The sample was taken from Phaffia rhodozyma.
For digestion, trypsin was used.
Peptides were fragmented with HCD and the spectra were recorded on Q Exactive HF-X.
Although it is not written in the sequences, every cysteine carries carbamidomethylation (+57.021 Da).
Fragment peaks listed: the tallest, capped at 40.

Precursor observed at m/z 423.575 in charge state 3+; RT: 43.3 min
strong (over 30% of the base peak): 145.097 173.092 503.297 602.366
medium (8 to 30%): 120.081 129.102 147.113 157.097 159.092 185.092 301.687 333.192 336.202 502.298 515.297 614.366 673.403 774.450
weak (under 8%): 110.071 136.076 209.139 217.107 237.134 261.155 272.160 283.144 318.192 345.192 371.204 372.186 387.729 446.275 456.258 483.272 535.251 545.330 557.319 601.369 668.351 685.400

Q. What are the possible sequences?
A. HVVFGQVIQNK (secure, 99%)

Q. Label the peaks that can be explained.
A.
- 147.113: y1
- 261.155: y2
- 502.298: y4
- 601.369: y5
- 237.134: b2
- 336.202: b3
- 483.272: b4
- 668.351: b6
- 129.102: y1-H2O
- 371.204: y3-H2O
- 372.186: y3-NH3
- 318.192: b3-H2O
- 209.139: a2
- 110.071: imm H
- 120.081: imm F

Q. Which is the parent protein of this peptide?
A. Peptidyl-prolyl cis-trans isomerase D (A0A0F7SIT2), residues 141 to 151.

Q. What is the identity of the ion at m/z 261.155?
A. Peak at m/z 261.155, assigned y2: the last 2 residues (NK), charge 1+.

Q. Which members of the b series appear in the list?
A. b2, b3, b4 and b6.